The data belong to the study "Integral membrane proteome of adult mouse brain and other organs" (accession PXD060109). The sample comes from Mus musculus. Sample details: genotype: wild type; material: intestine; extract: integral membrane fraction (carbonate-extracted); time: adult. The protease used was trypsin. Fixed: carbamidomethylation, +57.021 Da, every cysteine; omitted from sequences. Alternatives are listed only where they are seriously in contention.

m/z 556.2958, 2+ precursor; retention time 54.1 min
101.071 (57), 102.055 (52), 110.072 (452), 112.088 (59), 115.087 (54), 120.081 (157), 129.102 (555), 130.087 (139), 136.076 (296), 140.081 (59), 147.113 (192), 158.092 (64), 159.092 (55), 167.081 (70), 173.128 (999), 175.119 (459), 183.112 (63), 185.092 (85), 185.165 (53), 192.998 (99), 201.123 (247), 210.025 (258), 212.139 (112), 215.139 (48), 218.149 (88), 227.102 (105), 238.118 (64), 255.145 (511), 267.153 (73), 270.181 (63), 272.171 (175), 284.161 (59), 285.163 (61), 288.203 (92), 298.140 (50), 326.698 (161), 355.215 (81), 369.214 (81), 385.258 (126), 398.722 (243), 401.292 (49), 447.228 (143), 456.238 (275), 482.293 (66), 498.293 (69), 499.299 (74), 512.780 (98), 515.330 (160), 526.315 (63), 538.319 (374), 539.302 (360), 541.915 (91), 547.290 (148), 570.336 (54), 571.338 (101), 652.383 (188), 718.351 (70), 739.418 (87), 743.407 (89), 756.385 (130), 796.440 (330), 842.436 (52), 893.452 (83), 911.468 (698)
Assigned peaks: 110.072 is H immonium, 112.088 is R-NH3 immonium, 158.092 is y1-NH3, 173.128 is a2, 175.119 is y1, 183.112 is b2-H2O, 201.123 is b2, 288.203 is y2, 298.140 is b3-H2O, 326.698 is y5++, 398.722 is y7++, 447.228 is y8-H2O++, 456.238 is y8++, 512.780 is y9++, 515.330 is y4, 547.290 is parent-H2O++, 652.383 is y5, 739.418 is y6, 796.440 is y7, 893.452 is y8-H2O, 911.468 is y8
Peptide matches:
- SLDGSHNLLR (confidence 99%)
Modified residues: none; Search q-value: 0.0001; Organism: Mus musculus; Neutral mass: 1110.577 Da; Residues whose order the peaks leave open: N7-L8